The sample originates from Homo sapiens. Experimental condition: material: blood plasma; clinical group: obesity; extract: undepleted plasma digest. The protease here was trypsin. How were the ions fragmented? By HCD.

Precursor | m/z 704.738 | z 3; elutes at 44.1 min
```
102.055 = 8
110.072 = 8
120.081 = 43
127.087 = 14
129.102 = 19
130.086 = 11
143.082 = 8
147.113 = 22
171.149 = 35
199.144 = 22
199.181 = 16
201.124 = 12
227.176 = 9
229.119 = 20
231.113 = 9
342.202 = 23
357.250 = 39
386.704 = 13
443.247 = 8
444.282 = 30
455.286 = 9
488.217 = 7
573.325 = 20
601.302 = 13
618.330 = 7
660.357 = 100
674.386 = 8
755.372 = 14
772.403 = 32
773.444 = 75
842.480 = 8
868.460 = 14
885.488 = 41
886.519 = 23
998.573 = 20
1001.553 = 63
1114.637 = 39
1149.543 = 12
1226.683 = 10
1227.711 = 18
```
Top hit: VVEC(+57.02)IK(+43.01)IILDLISESPIK
How sure: fairly high, 90%
Could also be: (+43.01)-VVEC(+57.02)IKIILDLISESPIK (very low, 5%)
Chemical formula: C95H166N22O29S
Calculated monoisotopic mass: 2111.1912 Da
Explained intensity: 87%
Cleavages seen: 14 of 17
Source protein: Heterogeneous nuclear ribonucleoprotein K (HNRNPK, P61978)
Species: Homo sapiens
Order not shown by the fragments: E3-C4, P16-I17
What each peak is, assuming the first: [(147.113, "y1"), (357.250, "y3"), (444.282, "y4"), (573.325, "y5"), (660.357, "y6"), (773.444, "y7"), (886.519, "y8"), (1001.553, "y9"), (1114.637, "y10"), (1227.711, "y11"), (199.144, "b2"), (488.217, "b4"), (601.302, "b5"), (772.403, "b6"), (386.704, "b6^2"), (885.488, "b7"), (443.247, "b7^2"), (998.573, "b8"), (1226.683, "b10"), (129.102, "y1-18"), (130.086, "y1-17"), (755.372, "b6-17"), (868.460, "b7-17"), (171.149, "a2"), (199.181, "int(II-28)"), (201.124, "int(IS)"), (227.176, "int(II)"), (229.119, "int(VE)"), (342.202, "int(ILD)"), (455.286, "int(IILD)"), (102.055, "Imm-E")]